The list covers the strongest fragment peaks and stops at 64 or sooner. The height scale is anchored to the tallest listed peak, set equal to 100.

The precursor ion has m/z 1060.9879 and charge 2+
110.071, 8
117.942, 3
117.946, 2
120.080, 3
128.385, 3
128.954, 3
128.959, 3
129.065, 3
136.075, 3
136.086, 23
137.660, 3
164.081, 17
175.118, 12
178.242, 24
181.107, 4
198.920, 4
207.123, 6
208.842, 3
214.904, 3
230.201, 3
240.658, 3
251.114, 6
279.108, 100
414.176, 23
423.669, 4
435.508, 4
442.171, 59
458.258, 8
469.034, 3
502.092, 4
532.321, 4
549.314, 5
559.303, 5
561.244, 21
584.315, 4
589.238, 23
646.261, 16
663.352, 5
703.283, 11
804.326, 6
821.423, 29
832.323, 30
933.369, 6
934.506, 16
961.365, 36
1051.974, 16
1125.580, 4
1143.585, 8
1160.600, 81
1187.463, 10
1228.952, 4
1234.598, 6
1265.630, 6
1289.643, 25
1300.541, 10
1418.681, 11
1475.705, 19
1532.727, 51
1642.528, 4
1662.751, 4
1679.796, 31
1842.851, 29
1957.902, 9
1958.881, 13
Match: (+26)-HDYFGGEEPEIGTNGFGLR
Probability: 90%
Could also be: -
Mods: an acetaldehyde adduct on the N-terminus; Monoisotopic mass: 2119.9599 Da; Mass error: +0.6 ppm; Backbone bonds with an ion: 13 of 18; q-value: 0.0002; Residues the ladder does not order: P9-E10, G12-T13, G15-L18
Fragment ions:
110.071, 8 immonium H
117.942, 3 ?
117.946, 2 ?
120.080, 3 immonium F
128.385, 3 ?
128.954, 3 ?
128.959, 3 ?
129.065, 3 ?
136.075, 3 immonium Y
136.086, 23 a1
137.660, 3 ?
164.081, 17 b1
175.118, 12 y1
178.242, 24 ?
181.107, 4 ?
198.920, 4 ?
207.123, 6 ?
208.842, 3 ?
214.904, 3 ?
230.201, 3 ?
240.658, 3 ?
251.114, 6 a2
279.108, 100 b2
414.176, 23 a3
423.669, 4 ?
435.508, 4 ?
442.171, 59 b3
458.258, 8 ?
469.034, 3 ?
502.092, 4 ?
532.321, 4 ?
549.314, 5 y5
559.303, 5 ?
561.244, 21 a4
584.315, 4 ?
589.238, 23 b4
646.261, 16 b5
663.352, 5 y6
703.283, 11 b6
804.326, 6 a7
821.423, 29 y8
832.323, 30 b7
933.369, 6 a8
934.506, 16 y9
961.365, 36 b8
1051.974, 16 prec-H2O++
1125.580, 4 ?
1143.585, 8 y11-NH3
1160.600, 81 y11
1187.463, 10 b10
1228.952, 4 ?
1234.598, 6 ?
1265.630, 6 ?
1289.643, 25 y12
1300.541, 10 b11
1418.681, 11 y13
1475.705, 19 y14
1532.727, 51 y15
1642.528, 4 ?
1662.751, 4 ?
1679.796, 31 y16
1842.851, 29 y17
1957.902, 9 ?
1958.881, 13 ?

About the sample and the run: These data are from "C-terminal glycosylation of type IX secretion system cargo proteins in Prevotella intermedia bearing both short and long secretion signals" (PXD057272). Taxon: Prevotella intermedia ATCC 25611 = DSM 20706. Sample details: strain: ATCC 25611; medium: brain-heart infusion and tryptic soy broth with hemin, vitamin K and cysteine; time: 24 h growth. The proteins underwent trypsin digestion. The instrument was Orbitrap Fusion Lumos, and the fragmentation method was HCD.